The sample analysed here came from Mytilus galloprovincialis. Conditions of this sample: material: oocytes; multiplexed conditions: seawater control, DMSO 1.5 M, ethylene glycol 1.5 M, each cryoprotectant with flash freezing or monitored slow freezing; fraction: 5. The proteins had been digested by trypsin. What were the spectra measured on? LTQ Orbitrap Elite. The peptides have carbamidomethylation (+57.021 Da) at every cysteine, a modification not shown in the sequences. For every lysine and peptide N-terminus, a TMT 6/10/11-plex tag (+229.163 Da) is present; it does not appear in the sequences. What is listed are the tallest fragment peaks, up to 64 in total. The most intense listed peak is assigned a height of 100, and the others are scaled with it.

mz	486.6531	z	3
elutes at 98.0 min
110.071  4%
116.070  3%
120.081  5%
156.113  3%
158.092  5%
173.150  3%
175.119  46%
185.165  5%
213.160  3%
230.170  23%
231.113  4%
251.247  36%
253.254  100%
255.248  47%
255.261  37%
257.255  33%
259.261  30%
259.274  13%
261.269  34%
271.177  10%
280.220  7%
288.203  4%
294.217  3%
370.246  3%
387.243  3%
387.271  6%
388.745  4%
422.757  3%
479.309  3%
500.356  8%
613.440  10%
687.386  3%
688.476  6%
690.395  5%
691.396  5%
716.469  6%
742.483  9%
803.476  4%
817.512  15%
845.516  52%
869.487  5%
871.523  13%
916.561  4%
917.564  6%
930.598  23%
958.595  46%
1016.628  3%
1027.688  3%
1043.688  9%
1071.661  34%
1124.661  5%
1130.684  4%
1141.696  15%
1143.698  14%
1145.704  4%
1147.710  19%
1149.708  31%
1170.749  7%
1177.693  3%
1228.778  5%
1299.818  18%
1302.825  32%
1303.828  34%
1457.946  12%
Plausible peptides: {"KEEILVIR": "99%"}
Mods: only the fixed ones
Precursor mass error: -0.6 ppm
Intensity explained: 32%
Bond coverage: 7 of 7
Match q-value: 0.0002
Taxon: Mytilus galloprovincialis
Order not shown by the fragments: none
Marked peaks: 158.092 -> y1-NH3 | 175.119 -> y1 | 230.170 -> cleaved tag | 271.177 -> y2-NH3 | 288.203 -> y2 | 294.217 -> b1^2 | 370.246 -> y3-NH3 | 387.271 -> y3 | 500.356 -> y4 | 613.440 -> y5 | 688.476 -> a2 | 716.469 -> b2 | 742.483 -> y6 | 817.512 -> a3 | 845.516 -> b3 | 871.523 -> y7 | 930.598 -> a4 | 958.595 -> b4 | 1170.749 -> b6 | 1457.946 -> prec